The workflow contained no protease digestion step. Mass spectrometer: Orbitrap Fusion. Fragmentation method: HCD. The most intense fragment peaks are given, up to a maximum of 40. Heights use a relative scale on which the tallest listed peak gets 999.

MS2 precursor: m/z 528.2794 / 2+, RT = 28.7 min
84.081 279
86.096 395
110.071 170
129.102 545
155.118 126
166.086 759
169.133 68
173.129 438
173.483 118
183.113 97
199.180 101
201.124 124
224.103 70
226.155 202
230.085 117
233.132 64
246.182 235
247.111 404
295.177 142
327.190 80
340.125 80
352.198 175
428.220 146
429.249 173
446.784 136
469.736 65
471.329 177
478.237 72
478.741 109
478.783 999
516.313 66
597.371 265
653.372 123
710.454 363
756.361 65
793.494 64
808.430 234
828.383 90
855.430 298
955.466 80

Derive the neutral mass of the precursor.
Multiplying (m/z − 1.00728) by 2 gives a neutral mass of 1054.544 Da.

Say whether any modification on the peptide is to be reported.
No modification to report.

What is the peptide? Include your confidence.
TVSDHIERV (prob. 98%)

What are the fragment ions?
y4	516.313
y5	653.372
y5 2+	327.190
y7	855.430
y7 2+	428.220
b2	201.124
b8 2+	469.736
b2-H2O	183.113
a2	173.129
internal SDH	340.125
immonium L/I	86.096
immonium H	110.071

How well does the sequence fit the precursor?
Theoretical m/z = 528.2776, thus error = +3.3 ppm.